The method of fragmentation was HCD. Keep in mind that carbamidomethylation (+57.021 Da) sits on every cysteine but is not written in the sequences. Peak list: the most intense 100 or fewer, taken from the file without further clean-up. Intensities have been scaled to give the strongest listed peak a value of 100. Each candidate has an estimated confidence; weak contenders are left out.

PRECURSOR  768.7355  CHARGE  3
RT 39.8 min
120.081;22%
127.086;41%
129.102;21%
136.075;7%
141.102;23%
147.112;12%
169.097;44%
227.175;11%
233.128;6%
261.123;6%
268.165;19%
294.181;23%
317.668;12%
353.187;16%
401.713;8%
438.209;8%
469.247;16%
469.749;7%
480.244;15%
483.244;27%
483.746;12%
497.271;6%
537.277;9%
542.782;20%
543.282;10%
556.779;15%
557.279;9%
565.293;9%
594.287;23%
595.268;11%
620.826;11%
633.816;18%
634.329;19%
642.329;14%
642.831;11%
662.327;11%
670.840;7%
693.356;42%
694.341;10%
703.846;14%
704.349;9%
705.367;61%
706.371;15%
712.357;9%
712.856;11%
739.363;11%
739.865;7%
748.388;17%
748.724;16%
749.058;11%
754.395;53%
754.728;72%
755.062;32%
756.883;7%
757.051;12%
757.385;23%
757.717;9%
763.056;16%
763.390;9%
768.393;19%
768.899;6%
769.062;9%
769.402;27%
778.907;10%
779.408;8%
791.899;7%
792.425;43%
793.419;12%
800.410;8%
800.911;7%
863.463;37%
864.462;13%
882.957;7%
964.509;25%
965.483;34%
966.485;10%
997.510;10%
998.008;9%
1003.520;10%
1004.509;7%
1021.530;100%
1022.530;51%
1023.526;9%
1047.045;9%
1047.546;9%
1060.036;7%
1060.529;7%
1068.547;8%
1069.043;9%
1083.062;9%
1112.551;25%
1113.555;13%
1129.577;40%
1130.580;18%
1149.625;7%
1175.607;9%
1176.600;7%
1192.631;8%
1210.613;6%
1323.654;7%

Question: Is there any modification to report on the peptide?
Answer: Yes, it carries carbamylation on K11.

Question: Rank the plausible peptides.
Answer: PAVTQHAPYFK[Carbamyl]GTAVVNGEFK, 99%

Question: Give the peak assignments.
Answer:
- 120.081: F immonium
- 129.102: y1-H2O
- 136.075: Y immonium
- 141.102: a2
- 147.112: y1
- 169.097: b2
- 233.128: int PY-CO
- 261.123: int PY
- 268.165: b3
- 294.181: y2
- 317.668: b6^2
- 353.187: b7^2
- 401.713: b8^2
- 438.209: int TQHA
- 480.244: y4
- 483.244: b9^2
- 483.746: b9^2+i
- 497.271: b5
- 556.779: b10^2
- 557.279: b10^2+i
- 594.287: y5
- 633.816: b11-NH3^2
- 634.329: b6
- 642.329: b11^2
- 642.831: b11^2+i
- 662.327: b12-NH3^2
- 670.840: b12^2
- 693.356: y6
- 705.367: b7
- 706.371: b7+i
- 712.357: b13-H2O^2
- 712.856: b13-NH3^2
- 756.883: b14^2
- 763.056: precursor-NH3^3
- 763.390: precursor-NH3^3+i
- 791.899: y14-NH3^2
- 792.425: y7
- 800.410: y14^2
- 800.911: y14^2+i
- 863.463: y8
- 864.462: y8+i
- 964.509: y9
- 965.483: b9
- 966.485: b9+i
- 1003.520: y10-H2O
- 1004.509: y10-NH3
- 1021.530: y10
- 1022.530: y10+i
- 1023.526: y10+2i
- 1060.036: y19-NH3^2
- 1068.547: y19^2
- 1069.043: y19^2+i
- 1112.551: b10
- 1113.555: b10+i
- 1175.607: y11-NH3
- 1176.600: y11-NH3+i
- 1192.631: y11
- 1323.654: b12-NH3

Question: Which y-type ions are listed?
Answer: y1, y2, y4, y5, y6, y7, y8, y9, y10, y11, y14 and y19.

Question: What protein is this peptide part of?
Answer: Thioredoxin-dependent peroxide reductase, mitochondrial (PRDX3, P30048), residues 63 to 83.

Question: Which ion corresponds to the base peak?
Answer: m/z 1021.530 is labelled y10, which refers to the last 10 residues (GTAVVNGEFK), charge 1+.